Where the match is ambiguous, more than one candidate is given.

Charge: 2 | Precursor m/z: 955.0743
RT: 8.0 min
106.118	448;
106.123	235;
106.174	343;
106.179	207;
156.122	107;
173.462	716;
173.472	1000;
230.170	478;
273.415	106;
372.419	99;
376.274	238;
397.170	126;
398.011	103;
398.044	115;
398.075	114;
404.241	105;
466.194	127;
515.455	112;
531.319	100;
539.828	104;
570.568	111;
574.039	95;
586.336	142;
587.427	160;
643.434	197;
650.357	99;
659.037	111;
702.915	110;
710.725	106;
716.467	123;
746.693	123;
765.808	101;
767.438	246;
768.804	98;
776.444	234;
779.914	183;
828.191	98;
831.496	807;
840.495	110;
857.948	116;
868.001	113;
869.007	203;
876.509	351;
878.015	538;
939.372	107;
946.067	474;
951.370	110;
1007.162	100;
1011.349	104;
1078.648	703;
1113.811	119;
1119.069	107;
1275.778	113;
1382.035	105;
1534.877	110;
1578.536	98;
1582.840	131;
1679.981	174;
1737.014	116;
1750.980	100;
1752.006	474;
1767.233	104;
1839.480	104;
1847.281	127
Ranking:
1) [TMT6plex]-K[TMT6plex]EDSK[TMT6plex]EEK[TMT6plex], probability 95%
Chemical formula: C72[13C]16H149N15[15N]4O26; Monoisotopic mass: 1908.1339 Da; Precursor error: +0.1 ppm; Explained intensity: 28%; Backbone bonds with an ion: 6 of 7; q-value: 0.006; From protein: thioredoxin-dependent peroxiredoxin (CTHT_0063520, G0SEF1); Species: Chaetomium thermophilum; Neutral mass: 1908.134 Da
Peak assignments: 230.170 intact tag | 376.274 y1 | 531.319 y5-NH3++ | 539.828 y5++ | 587.427 b1 | 702.915 b6++ | 716.467 b2 | 767.438 b7++ | 831.496 b3 | 946.067 parent-H2O++ | 1078.648 y5 | 1275.778 b5

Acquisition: This sample is of Thermochaetoides thermophila origin. Sample details: strain: CGMCC 3.17990; material: mycelium; medium: CCM medium; time: 3 days growth; temperature: 30, 50 and 55 °C mixed in one TMT set; fraction: 10. The proteins underwent trypsin digestion. Precursors were fragmented using HCD; instrument: Q Exactive Plus.